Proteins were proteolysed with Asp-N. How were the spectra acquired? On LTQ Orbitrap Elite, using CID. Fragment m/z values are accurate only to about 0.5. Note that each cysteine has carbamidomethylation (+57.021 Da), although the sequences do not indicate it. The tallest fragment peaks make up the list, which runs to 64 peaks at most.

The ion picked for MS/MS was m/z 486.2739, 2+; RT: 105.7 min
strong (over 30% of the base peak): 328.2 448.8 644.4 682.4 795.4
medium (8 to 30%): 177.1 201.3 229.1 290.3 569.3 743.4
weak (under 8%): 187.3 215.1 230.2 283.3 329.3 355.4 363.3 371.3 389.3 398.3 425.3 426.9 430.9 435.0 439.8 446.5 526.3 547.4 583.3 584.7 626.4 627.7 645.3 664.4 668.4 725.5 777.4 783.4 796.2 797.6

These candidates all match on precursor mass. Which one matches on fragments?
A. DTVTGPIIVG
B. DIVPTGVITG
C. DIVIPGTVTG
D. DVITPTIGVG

DIVPTGVITG (B). b and y ions matched: 1 for A, 14 for B, 6 for C and 7 for D.

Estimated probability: 99%
Fragment assignments:
177.1,y2+
201.3,a2+
229.1,b2+
290.3,y3+
328.2,b3+
371.3,y4-H2O+
389.3,y4+
425.3,b4+
526.3,b5+
547.4,y6+
583.3,b6+
626.4,y7-H2O+
644.4,y7+
645.3,y7+ isotope
682.4,b7+
725.5,y8-H2O+
743.4,y8+
795.4,b8+